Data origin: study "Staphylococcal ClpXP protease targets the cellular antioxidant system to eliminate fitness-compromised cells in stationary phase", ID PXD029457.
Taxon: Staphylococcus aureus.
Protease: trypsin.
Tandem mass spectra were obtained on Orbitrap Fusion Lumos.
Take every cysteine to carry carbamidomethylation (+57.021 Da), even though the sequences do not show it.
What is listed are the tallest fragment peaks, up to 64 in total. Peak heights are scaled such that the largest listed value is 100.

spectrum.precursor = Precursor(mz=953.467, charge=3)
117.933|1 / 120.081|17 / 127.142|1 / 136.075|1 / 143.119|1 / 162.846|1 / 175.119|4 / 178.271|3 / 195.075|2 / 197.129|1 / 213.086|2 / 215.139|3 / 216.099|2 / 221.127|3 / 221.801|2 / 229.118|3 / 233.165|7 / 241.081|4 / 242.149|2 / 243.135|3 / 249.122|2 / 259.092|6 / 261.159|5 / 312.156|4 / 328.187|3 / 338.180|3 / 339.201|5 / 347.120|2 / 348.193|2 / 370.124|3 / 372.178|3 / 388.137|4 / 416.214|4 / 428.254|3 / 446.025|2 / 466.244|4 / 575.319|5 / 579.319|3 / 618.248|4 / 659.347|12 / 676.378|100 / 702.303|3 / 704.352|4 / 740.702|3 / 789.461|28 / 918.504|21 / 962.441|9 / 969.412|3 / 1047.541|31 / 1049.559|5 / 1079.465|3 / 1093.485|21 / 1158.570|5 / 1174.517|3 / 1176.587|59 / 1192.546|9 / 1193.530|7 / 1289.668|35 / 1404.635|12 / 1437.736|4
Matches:
1) LFSQVEEEMVETFIEEEIPLQYR, probability 99%
Mods: none
Molecular formula: C129H196N28O43S
Calculated monoisotopic mass: 2857.3732 Da
Share of listed intensity explained: 87%
Order taken from the database: L1-F2, Q4-V5, E11-F13
Ion assignments: 175.119 [y1], 338.180 [y2], 466.244 [y3], 579.319 [y4], 676.378 [y5], 789.461 [y6], 918.504 [y7], 1047.541 [y8], 1176.587 [y9], 1289.668 [y10], 261.159 [b2], 348.193 [b3], 575.319 [b5], 704.352 [b6], 962.441 [b8], 1093.485 [b9], 1192.546 [b10], 659.347 [y5-17], 1158.570 [y9-18], 1404.635 [b12-18], 233.165 [a2], 215.139 [int IE-28], 216.099 [int SQ], 221.127 [int TF-28], 229.118 [int VE], 241.081 [int EE-18], 242.149 [int LQ], 243.135 [int IE], 249.122 [int TF], 259.092 [int EE], 339.201 [int PLQ], 370.124 [int EEE-18], 372.178 [int IEE], 388.137 [int EEE], 120.081 [F immonium], 136.075 [Y immonium]